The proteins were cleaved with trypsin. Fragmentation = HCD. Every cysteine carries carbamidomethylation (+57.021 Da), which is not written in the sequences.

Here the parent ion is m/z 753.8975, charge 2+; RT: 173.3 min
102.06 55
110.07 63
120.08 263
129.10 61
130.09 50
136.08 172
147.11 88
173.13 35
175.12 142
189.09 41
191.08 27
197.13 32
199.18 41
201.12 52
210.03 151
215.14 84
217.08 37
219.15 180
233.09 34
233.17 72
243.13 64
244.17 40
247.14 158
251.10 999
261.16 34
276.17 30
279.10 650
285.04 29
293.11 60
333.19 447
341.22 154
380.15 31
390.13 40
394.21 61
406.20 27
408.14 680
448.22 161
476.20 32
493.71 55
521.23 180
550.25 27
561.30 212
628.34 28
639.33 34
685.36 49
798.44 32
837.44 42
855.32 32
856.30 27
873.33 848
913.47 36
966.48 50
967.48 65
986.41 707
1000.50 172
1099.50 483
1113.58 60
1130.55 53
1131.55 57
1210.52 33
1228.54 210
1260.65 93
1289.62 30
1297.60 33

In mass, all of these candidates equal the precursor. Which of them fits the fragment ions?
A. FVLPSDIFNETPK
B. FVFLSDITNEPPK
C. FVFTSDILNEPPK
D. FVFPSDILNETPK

Which one? B, FVFLSDITNEPPK. Counting the matched b and y ions gives 4 for A, 11 for B, 7 for C and 6 for D.

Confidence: 0.99
Ions assigned: 120.08 (imm(F)) | 219.15 (a2) | 1000.50 (y9) | 247.14 (b2) | 341.22 (y3) | 1260.65 (y11) | 147.11 (y1) | 129.10 (y1-H2O) | 394.21 (b3) | 1113.58 (y10) | 102.06 (imm(E)) | 130.09 (y1-NH3) | 685.36 (y6) | 244.17 (y2) | 913.47 (y8) | 798.44 (y7)